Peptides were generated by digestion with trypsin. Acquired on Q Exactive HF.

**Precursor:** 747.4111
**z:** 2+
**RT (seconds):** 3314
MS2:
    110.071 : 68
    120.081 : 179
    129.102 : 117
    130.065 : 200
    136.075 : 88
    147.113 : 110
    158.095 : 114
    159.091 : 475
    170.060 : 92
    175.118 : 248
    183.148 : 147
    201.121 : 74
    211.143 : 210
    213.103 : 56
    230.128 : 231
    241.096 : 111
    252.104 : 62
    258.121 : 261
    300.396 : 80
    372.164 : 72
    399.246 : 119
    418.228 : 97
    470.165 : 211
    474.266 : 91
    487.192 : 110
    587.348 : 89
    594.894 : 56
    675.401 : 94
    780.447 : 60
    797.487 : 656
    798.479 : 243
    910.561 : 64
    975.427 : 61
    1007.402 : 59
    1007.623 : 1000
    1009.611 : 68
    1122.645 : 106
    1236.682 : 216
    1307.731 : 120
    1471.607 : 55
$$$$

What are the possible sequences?
WANDPLPIIALDR (99%)

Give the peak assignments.
y1 = 175.118, y4 = 474.266, y5 = 587.348, y7 = 797.487, y7++ = 399.246, y8 = 910.561, y9 = 1007.623, y10 = 1122.645, y11 = 1236.682, y12 = 1307.731, b2 = 258.121, b3 = 372.164, b4 = 487.192, y1-NH3 = 158.095, y7-NH3 = 780.447, b4-NH3 = 470.165, a2 = 230.128, int PL-CO = 183.148, int PL = 211.143, W immonium = 159.091

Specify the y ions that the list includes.
y1, y4, y5, y7, y8, y9, y10, y11 and y12.